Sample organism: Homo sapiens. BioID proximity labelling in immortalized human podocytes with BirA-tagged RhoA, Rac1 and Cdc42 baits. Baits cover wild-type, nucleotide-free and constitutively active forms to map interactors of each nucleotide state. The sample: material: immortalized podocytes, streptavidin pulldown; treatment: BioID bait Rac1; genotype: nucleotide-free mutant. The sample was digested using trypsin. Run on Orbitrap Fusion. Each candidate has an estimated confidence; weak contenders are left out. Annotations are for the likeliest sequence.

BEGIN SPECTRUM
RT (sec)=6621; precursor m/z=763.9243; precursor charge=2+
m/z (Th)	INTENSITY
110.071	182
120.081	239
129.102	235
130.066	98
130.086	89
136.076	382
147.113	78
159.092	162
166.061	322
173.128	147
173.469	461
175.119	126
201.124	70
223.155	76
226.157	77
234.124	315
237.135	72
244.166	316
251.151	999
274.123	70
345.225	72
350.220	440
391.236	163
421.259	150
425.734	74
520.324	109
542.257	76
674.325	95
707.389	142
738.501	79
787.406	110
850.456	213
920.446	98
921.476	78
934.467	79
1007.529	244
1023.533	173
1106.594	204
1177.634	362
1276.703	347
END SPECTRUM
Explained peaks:
  147.113 y1
  244.166 y2
  391.236 y3
  1007.529 y9
  1106.594 y10
  1177.634 y11
  1276.703 y12
  707.389 y13 2+
  251.151 b2
  350.220 b3
  421.259 b4
  520.324 b5
  1023.533 b10
  129.102 y1-H2O
  130.086 y1-NH3
  226.157 y2-H2O
  223.155 a2
  173.128 int. VT-CO
  201.124 int. VT
  237.135 int. HV
  274.123 int. MAA
  110.071 H immonium
  120.081 F immonium
Potential peptides:
* IHVAVTEMAALFPK, 99%
PTMs: none
Elemental formula: C71H115N17O18S
Theoretical neutral mass: 1525.8327 Da
Mass error: +0.9 ppm
Share of listed intensity explained: 64%
Backbone bonds with an ion: 9 of 13
Observed mass: 1525.834 Da
Order not fixed by the main ion series: T6-A10